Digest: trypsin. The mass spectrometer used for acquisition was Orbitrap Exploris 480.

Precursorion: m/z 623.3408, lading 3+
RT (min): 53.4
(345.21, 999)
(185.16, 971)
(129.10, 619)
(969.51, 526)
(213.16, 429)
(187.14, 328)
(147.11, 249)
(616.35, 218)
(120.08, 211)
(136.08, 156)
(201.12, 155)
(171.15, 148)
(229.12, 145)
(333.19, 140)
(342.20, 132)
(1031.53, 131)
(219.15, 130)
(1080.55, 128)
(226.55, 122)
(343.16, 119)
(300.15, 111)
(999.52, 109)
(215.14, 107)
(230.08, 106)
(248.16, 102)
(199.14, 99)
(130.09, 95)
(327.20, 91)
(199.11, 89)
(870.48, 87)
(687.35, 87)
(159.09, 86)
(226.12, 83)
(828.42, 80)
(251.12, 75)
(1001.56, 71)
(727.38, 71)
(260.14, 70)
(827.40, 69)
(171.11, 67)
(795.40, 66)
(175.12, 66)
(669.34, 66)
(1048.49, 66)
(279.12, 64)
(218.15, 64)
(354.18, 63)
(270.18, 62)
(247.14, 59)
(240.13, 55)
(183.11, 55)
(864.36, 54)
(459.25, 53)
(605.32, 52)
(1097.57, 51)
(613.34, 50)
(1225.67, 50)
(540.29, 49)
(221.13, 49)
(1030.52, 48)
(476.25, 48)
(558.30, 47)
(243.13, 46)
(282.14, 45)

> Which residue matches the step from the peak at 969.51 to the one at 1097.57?
The peaks are 128.06 apart, matching glutamine (Q) with residue mass 128.06.

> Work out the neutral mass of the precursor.
Applying (m/z − 1.00728) × 3 yields 1867.001 Da.

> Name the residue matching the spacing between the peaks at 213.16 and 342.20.
The difference is 129.04, which corresponds to glutamate (E), residue mass 129.04.

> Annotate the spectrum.
y1 +K 147.11
y2 +W 333.19
y5 +PSV 616.35
y8 +PQQ 969.51
y9 +Q 1097.57
y10 +K 1225.67
y10^2 613.34
y14^2 828.42
b2 +LV 213.16
b3 +E 342.20
y1-H2O 129.10
y1-NH3 130.09
y6-NH3 727.38
y8-H2O^2 476.25
y9-NH3 1080.55
a2 185.16
internal EVA-H2O 282.14
internal EVA 300.15
internal QPQ 354.18
W immonium 159.09

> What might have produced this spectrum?
LVEVAMKQPQQPSVWK (secure)

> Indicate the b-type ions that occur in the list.
b2 and b3.

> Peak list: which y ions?
y1, y2, y5, y8, y9, y10 and y14.

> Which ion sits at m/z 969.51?
m/z 969.51 represents y8, namely the last 8 residues (PQQPSVWK), charge 1+.

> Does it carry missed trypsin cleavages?
Uncut after K7; total 1.